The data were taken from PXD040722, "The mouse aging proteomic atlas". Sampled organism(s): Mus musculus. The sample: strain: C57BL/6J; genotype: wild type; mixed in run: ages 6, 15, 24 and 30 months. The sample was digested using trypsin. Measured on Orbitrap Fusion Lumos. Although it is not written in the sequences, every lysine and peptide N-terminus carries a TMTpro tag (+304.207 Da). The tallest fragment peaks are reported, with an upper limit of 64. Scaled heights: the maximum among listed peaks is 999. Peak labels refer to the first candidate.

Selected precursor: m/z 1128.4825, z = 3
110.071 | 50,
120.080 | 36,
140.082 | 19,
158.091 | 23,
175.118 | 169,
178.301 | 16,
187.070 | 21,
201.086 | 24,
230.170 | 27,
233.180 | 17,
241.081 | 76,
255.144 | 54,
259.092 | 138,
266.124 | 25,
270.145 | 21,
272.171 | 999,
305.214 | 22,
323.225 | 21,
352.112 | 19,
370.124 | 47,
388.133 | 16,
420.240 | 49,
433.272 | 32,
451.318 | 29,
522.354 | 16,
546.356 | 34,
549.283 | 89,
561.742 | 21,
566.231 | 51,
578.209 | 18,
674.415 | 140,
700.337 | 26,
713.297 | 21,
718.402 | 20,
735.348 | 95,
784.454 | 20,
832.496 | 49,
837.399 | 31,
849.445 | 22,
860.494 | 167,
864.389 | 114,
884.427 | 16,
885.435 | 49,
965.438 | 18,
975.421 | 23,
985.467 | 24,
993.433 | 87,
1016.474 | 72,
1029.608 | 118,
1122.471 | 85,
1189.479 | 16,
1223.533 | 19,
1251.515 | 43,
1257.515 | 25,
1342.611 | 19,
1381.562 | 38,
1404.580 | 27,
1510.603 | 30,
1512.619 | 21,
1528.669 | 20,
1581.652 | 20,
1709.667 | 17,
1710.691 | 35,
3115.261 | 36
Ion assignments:
- imm. H, 110.071
- imm. F, 120.080
- y1-NH3, 158.091
- y1, 175.118
- internal GE, 187.070
- internal EA, 201.086
- internal EE-H2O, 241.081
- y2-NH3, 255.144
- internal EE, 259.092
- internal HQ, 266.124
- y2, 272.171
- tag ion, 305.214
- internal EEE-H2O, 370.124
- internal EEE, 388.133
- b2, 549.283
- y6, 700.337
- b4, 735.348
- y7, 837.399
- b5, 864.389
- a6, 965.438
- b6-H2O, 975.421
- b6, 993.433
- b7, 1122.471
- b8, 1251.515
- b12, 1709.667
Candidates, best first:
* EN(+0.98)GEEEEEEEAEFGEEDLFHQQGDPR, probability 0.85
* none of these, probability 0.15
Elemental formula: C135[13C]7H204N34[15N]2O60; Calculated mass: 3382.4194 Da; Precursor mass error: +1.9 ppm; Share of listed intensity explained: 62%; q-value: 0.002; Source protein: Lamin-B2 (Lmnb2, P21619)